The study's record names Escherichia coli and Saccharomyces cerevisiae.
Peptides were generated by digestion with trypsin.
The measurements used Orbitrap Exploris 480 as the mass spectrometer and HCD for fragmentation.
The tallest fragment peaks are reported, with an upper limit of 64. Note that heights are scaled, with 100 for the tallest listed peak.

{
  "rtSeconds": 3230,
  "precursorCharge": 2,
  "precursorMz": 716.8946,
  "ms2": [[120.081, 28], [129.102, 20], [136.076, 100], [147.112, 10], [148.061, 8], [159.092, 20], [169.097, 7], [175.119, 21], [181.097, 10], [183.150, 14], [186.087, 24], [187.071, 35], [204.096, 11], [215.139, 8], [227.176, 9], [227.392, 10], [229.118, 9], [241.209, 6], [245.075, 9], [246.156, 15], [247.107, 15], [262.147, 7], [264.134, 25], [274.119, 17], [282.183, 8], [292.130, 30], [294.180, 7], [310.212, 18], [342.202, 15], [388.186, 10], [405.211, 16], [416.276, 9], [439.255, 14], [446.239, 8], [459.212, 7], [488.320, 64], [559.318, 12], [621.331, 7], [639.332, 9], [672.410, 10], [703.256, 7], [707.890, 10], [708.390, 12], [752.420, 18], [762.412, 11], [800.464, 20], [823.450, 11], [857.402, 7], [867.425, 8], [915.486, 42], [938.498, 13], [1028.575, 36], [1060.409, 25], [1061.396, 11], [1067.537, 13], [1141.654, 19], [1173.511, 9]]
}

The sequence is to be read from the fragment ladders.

The precursor m/z of 716.8946 at charge 2+ translates to a neutral mass of 1431.775 Da.

Take water plus a proton (19.018) as the start and read the y series from the C-terminus:
y1 175.119: +156.101 = R
y2 246.156: +71.037 = A
y4 446.239: +200.083 = a gap consistent with A + E
y5 559.318: +113.079 = L/I
y6 672.410: +113.092 = L/I
y7 800.464: +128.054 = Q
y8 915.486: +115.022 = D
y9 1028.575: +113.089 = L/I
y10 1141.654: +113.079 = L/I
Intact peptide (MH+) less the final y ion: 291.13 = a gap consistent with Q + Y

b series | from N-terminus | start H+ (1.007):
b2 292.130: +291.123 = a gap consistent with Q + Y
b3 405.211: +113.081 = L/I

Putting the steps together: [291.123]LLDQLL[200.083]AR. This is not a full sequence. L stands for leucine or isoleucine, which have the same mass.

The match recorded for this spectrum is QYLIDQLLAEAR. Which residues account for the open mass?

Gap 291.123 -> QY (291.122)
Gap 200.083 -> AE (200.080)
The whole peptide comes to 1431.772 Da, against 1431.775 measured.

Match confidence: almost certain
Interpreted peaks:
* 136.076 = immonium Y
* 915.486 = y8
* 1028.575 = y9
* 292.130 = b2
* 264.134 = a2
* 175.119 = y1
* 800.464 = y7
* 1141.654 = y10
* 274.119 = b2-H2O
* 405.211 = b3
* 246.156 = y2
* 342.202 = internal LID
* 708.390 = prec-NH3(2+)
* 559.318 = y5
* 707.890 = prec-H2O(2+)
* 672.410 = y6
* 388.186 = b3-NH3
* 229.118 = internal ID
* 227.176 = internal LI
* 446.239 = y4